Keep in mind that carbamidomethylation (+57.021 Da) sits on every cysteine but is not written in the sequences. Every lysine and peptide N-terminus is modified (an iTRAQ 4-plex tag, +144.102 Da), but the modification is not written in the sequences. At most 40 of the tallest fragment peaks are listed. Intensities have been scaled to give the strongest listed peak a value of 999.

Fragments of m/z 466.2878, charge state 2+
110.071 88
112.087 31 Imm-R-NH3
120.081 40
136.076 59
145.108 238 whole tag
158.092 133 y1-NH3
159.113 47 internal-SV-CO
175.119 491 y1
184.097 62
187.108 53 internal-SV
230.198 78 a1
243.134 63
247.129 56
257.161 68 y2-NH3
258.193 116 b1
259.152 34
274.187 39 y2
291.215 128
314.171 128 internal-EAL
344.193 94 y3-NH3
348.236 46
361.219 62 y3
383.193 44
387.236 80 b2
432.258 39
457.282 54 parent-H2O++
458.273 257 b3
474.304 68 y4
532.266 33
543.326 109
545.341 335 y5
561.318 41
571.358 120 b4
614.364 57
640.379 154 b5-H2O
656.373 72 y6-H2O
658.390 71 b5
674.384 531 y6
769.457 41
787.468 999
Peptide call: LEALSVR [firm]
PTMs: only the fixed ones | Chemical formula: C38[13C]3H74N11[15N]O12 | Precursor error: -1.0 ppm | Bonds covered: 6 of 6 | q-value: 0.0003 | Protein match: Ran-specific GTPase-activating protein (Ranbp1, P34022) | Residues: 183-189 | Species: Mus musculus | Precursor neutral mass: 930.561 Da | Residues whose order the peaks leave open: none

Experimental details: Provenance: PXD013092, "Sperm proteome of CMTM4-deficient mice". Source organism: Mus musculus. Cleaved with trypsin. Recorded on Q Exactive.